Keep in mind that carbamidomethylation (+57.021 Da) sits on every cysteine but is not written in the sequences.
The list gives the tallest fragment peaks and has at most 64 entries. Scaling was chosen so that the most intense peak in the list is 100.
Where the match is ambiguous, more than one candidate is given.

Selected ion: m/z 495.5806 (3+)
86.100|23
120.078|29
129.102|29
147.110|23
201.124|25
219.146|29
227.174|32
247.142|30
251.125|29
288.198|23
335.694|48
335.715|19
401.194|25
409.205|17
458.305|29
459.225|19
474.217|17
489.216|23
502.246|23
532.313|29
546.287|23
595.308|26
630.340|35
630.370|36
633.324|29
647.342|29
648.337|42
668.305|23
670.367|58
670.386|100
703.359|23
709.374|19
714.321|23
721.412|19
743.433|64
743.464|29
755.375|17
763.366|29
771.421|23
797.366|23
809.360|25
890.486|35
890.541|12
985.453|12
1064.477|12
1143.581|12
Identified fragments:
129.10 a2
288.20 y2
335.69 y6²⁺
458.31 y4
670.39 y6
714.32 b7
771.42 y7
797.37 b8-H2O
1143.58 y10
Sequence: GVGQADWTPDLGLR
Estimated probability: 90%
Species: Homo sapiens | Stretches of unproven order: G1-Q4, A5-W7, P9-D10, L11-G12, L13-R14

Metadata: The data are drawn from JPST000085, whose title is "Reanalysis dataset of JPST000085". This one is from Homo sapiens. iPSC (585A1) protein digest analysed without prefractionation on a 2-m monolithic silica C18 capillary column, TripleTOF 5600; searched with ProteinPilot, X!Tandem and Comet against UniProt/Swiss-Prot human, 1% FDR. The sample: strain: 585A1 induced pluripotent stem cell line; material: cells. Peptides were produced with trypsin as the protease. Instrument = TripleTOF 5600.